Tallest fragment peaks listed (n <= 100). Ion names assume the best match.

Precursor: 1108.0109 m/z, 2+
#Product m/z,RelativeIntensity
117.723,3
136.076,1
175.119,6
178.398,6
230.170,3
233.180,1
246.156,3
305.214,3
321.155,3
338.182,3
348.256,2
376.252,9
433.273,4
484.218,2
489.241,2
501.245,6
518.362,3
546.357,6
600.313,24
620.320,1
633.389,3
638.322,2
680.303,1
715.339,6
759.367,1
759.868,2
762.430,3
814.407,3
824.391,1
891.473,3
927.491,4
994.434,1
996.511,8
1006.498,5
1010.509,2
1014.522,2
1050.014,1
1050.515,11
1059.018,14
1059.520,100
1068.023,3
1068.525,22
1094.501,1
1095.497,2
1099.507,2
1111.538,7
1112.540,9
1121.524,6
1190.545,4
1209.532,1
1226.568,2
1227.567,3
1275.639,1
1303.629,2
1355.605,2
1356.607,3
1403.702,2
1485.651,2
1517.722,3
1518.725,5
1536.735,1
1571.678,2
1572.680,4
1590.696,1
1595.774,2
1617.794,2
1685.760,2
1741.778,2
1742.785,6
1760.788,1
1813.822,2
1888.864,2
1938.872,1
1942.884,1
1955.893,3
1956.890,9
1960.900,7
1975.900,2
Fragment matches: 175.119 -> y1 +R | 338.182 -> y2 +Y | 501.245 -> y3 +Y | 600.313 -> y4 +V | 715.339 -> y5 +D | 814.407 -> y6 +V | 927.491 -> y7 +L | 376.252 -> b1 +[TMTpro]-A | 433.273 -> b2 +G | 546.357 -> b3 +L | 633.389 -> b4 +S | 762.430 -> b5 +E | 891.473 -> b6 +E | 1006.498 -> b7 +D | 1121.524 -> b8 +D | 321.155 -> y2-NH3 | 484.218 -> y3-NH3 | 996.511 -> y8-H3PO4 | 1111.538 -> y9-H3PO4 | 1226.568 -> y10-H3PO4 | 1355.605 -> y11-H3PO4 | 1571.678 -> y13-H3PO4 | 1741.778 -> y15-H3PO4 | 1190.545 -> b9-H3PO4 | 1303.629 -> b10-H3PO4 | 1517.722 -> b12-H3PO4 | 348.256 -> a1 | 518.362 -> a3 | 1059.018 -> parent-H3PO4++ | 136.076 -> imm. Y | 305.214 -> whole tag | 1112.540 -> y9-H3PO4 M+1 | 1227.567 -> y10-H3PO4 M+1 | 1572.680 -> y13-H3PO4 M+1
Peptide matches:
* [TMTpro]-AGLSEEDDS[Phospho]LVDVYYR [confident]
Molecular formula: C87[13C]7H145N20[15N]2O37P; Precursor mass error: +0.8 ppm; Share of listed intensity explained: 42%; Bond coverage: 15 of 15; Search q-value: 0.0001; Source protein: Protein RRP5 homolog (PDCD11, Q14690); Position in protein: 1490-1505; Measured neutral mass: 2214.007 Da; Order not shown by the fragments: none

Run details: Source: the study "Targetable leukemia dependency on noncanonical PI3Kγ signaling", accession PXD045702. The specimen is from Homo sapiens. The sample: extract: phosphopeptide enrichment (Fe-NTA). Digest: trypsin. The fragmentation method was HCD, and the measurements were made on Orbitrap Fusion Lumos.